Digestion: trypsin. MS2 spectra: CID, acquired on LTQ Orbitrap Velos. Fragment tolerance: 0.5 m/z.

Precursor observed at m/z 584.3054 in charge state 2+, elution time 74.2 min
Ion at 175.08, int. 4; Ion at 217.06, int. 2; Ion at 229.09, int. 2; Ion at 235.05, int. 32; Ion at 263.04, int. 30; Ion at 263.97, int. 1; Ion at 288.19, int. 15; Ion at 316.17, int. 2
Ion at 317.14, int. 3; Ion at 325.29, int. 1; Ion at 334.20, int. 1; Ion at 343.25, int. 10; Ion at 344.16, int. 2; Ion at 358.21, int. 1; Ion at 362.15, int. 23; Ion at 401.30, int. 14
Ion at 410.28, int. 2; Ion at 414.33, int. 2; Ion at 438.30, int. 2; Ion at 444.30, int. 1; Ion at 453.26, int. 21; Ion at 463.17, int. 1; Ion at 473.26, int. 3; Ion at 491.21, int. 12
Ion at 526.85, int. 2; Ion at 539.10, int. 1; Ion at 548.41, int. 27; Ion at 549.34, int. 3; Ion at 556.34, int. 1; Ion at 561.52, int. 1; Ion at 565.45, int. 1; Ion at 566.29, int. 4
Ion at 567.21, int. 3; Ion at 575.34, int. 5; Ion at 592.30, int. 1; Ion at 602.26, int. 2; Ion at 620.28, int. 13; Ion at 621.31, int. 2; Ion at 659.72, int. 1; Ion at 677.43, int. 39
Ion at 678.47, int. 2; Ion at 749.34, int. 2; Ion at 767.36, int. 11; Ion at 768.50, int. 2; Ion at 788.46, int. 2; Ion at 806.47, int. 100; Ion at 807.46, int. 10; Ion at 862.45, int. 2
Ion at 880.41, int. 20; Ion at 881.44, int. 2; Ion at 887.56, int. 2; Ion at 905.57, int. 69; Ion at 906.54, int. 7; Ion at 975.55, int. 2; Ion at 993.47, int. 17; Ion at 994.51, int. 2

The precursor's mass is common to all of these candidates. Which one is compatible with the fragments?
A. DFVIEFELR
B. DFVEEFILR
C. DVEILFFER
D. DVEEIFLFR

Choose B, DFVEEFILR. Number of matched b and y ions: 10 for A, 16 for B, 4 for C and 5 for D.

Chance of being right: 0.99
Peak annotations: 175.08 is y1 | 235.05 is a2 | 263.04 is b2 | 288.19 is y2 | 362.15 is b3 | 401.30 is y3 | 453.26 is y7 2+ | 473.26 is b4-H2O | 491.21 is b4 | 548.41 is y4 | 549.34 is y4 isotope | 575.34 is parent-H2O 2+ | 602.26 is b5-H2O | 620.28 is b5 | 621.31 is b5 isotope | 677.43 is y5 | 678.47 is y5 isotope | 749.34 is b6-H2O | 767.36 is b6 | 768.50 is b6 isotope | 788.46 is y6-H2O | 806.47 is y6 | 807.46 is y6 isotope | 862.45 is b7-H2O | 880.41 is b7 | 881.44 is b7 isotope | 905.57 is y7 | 906.54 is y7 isotope | 975.55 is b8-H2O | 993.47 is b8 | 994.51 is b8 isotope